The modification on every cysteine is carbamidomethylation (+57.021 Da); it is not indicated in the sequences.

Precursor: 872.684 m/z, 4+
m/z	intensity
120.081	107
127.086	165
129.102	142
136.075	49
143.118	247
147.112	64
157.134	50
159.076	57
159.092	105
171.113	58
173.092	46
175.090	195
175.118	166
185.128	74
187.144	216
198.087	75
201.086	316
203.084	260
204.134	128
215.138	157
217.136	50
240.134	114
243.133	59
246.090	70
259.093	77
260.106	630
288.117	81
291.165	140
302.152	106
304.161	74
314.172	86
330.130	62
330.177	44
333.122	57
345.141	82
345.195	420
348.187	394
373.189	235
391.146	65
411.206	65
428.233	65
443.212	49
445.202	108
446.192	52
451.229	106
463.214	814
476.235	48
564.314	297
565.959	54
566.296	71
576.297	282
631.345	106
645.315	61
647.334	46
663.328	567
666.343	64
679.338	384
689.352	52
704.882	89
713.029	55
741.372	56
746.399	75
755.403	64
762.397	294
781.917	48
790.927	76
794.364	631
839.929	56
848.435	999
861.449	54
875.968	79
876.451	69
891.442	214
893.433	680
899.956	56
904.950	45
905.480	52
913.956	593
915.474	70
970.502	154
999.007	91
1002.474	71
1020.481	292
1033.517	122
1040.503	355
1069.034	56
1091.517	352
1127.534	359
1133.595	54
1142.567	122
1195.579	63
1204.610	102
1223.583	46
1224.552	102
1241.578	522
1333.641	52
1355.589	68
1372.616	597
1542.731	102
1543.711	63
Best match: TIGTKPVAHIDQFTADMLGSAELAEEVSLN[+0.9840]GSGK (confidence 0.99)
Modified residues: deamidation on N30 | Formula: C150H243N39O54S | Matched intensity: 55% | Bond coverage: 22 of 33 | Protein match: T-complex protein 1 subunit delta (Cct4, P80315) | Position in protein: 339-372 | Species: Mus musculus | Residues the ladder does not order: T1-I2, G3-Q12, S20-A21
Fragment assignments: immonium F (120.081), y1-H2O (129.102), int IG-CO (143.118), y1 (147.112), int LA-CO (157.134), int GT (159.076), int IG (171.113), int TA (173.092), int LA (185.128), a2 (187.144), int AE (201.086), y2 (204.134), b2 (215.138), int EL (243.133), int EE (259.093), int TAD (288.117), y3 (291.165), int MLG (302.152), int AEL (314.172), int AEE (330.130), y4-H2O (330.177), int GSAE (345.141), y4 (348.187), y8-NH3²⁺ (373.189), int ELAE (443.212), y5-H2O (445.202), y5-NH3 (446.192), y5 (463.214), b16³⁺ (565.959), b16³⁺+i (566.296), y6 (576.297), b12²⁺ (631.345), y7-H2O (645.315), b18³⁺ (647.334), y7 (663.328), b19³⁺ (666.343), b13²⁺ (704.882), b14-H2O²⁺ (746.399), b14²⁺ (755.403), y8 (762.397), b15-H2O²⁺ (781.917), b15²⁺ (790.927), b16-NH3²⁺ (839.929), b16²⁺ (848.435), y9 (891.442), b17-H2O²⁺ (904.950), b17²⁺ (913.956), b18²⁺ (970.502), b19²⁺ (999.007), y10-H2O (1002.474), y10 (1020.481), b20-H2O²⁺ (1033.517), b21-H2O²⁺ (1069.034), y11 (1091.517), b22²⁺ (1142.567), y12 (1204.610), y13 (1333.641)

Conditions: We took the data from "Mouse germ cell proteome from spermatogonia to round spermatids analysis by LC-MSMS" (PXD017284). Sample source (organism): Mus musculus. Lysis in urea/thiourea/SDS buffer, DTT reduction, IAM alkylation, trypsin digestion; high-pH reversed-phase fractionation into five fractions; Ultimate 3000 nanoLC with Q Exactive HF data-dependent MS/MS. Experimental condition: material: male germ cells; fraction: fraction 3. The proteins had been digested by trypsin. Acquisition details: instrument Q Exactive HF, fragmentation HCD.